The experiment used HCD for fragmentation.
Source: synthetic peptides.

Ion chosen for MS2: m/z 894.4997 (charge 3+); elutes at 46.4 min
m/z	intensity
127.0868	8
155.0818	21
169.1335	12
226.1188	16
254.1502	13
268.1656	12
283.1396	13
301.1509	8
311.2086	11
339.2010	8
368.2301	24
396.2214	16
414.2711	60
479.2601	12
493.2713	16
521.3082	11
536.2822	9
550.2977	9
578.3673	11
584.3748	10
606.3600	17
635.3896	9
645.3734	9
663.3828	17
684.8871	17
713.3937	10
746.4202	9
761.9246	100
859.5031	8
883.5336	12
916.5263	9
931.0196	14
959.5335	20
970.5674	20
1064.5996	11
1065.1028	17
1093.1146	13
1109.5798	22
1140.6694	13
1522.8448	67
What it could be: {"GSVGPVGPIGPAGIPGPMGLSGNKGLPGIK": "90%"}
Mods: none | Precursor mass error: +1.4 ppm | Explained intensity: 73% | Cleavages seen: 13 of 29 | Neutral mass: 2680.477 Da | Residues whose order the peaks leave open: G1-G4, P5-V6, P8-I9, P11-I14, P17-M18, G19-L20, G22-K24, G25-L26, P27-K30
Fragment ions: 127.09 [internal GP-28]; 155.08 [internal GP]; 226.12 [b3-18]; 254.15 [internal VGP]; 268.17 [internal GPI]; 283.14 [b4-18]; 301.15 [b4]; 339.20 [internal IGPA]; 414.27 [y4]; 479.26 [b6-18]; 521.31 [internal PVGPIG]; 536.28 [b7-18]; 584.37 [y6]; 684.89 [y14^2]; 713.39 [y15^2]; 746.42 [b9-18]; 761.92 [y16^2]; 883.53 [y9]; 931.02 [y20^2]; 959.53 [y21^2]; 970.57 [y10]; 1064.60 [y23^2]; 1065.10 [y23^2 isotope]; 1093.11 [y24^2]; 1140.67 [y12]; 1522.84 [y16]